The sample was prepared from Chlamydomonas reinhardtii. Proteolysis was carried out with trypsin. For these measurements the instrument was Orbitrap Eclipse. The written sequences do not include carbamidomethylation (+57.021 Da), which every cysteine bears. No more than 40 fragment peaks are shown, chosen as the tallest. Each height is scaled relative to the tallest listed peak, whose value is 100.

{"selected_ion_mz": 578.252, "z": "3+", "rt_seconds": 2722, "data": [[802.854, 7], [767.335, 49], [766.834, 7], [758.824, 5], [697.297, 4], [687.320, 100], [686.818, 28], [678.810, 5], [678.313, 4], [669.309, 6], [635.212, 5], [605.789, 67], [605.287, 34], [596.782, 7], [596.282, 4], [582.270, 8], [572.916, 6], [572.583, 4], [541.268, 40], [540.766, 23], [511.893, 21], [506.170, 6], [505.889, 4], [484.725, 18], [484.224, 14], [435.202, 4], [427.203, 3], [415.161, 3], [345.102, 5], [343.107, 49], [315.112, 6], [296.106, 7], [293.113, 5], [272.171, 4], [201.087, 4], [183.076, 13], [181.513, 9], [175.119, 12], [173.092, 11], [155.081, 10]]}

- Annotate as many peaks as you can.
  a2 (173.092), y1 (175.119), b2-H2O (183.076), b2 (201.087), b3-H2O (343.107), y6^2 (427.203), y3 (435.202), y7^2 (484.224), b4-H2O (506.170), y8^2 (540.766), y4 (582.270), y9-H2O^2 (596.282), y9^2 (605.287), b5-H2O (635.212), y10^2 (686.818), y5 (697.297), y11^2 (766.834)

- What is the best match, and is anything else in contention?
  EACYELNRDFMER - secure

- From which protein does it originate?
  CMP/dCMP-type deaminase domain-containing protein (CHLRE_12g555951v5, A0A2K3D5U5), residues 84 to 96.

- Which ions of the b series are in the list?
  b2.

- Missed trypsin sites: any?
  1 missed, following R8.